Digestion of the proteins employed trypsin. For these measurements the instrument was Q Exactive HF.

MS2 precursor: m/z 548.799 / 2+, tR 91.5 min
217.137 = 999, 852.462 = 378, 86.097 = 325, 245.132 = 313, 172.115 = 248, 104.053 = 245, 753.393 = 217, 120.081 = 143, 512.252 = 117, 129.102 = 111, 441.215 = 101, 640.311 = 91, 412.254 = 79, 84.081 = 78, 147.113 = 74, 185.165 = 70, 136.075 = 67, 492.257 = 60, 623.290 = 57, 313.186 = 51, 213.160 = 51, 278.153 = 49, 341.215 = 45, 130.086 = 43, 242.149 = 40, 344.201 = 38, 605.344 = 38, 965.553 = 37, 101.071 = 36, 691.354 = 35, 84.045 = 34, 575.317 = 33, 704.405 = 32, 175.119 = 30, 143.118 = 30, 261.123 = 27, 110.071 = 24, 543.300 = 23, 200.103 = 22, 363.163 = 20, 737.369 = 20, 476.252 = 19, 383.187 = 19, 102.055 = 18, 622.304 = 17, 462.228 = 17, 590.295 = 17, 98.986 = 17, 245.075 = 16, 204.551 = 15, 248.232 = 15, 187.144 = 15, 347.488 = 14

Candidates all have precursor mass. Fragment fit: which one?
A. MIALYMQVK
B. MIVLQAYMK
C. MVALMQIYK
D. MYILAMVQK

Answer: B

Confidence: 99%
Fragment ions: 84.045 Q-NH3 immonium; 84.081 K-NH3 immonium; 86.097 L/I immonium; 101.071 Q immonium; 104.053 M immonium; 129.102 y1-H2O; 130.086 y1-NH3; 136.075 Y immonium; 147.113 y1; 185.165 int. IV-CO; 200.103 int. QA; 213.160 int. IV; 217.137 a2; 242.149 int. LQ; 245.132 b2; 261.123 y2-NH3; 278.153 y2; 313.186 int. LQA; 341.215 int. VLQ; 344.201 b3; 363.163 int. QAY; 412.254 int. VLQA; 441.215 y3; 476.252 int. LQAY; 512.252 y4; 623.290 y5-NH3; 640.311 y5; 753.393 y6; 852.462 y7; 965.553 y8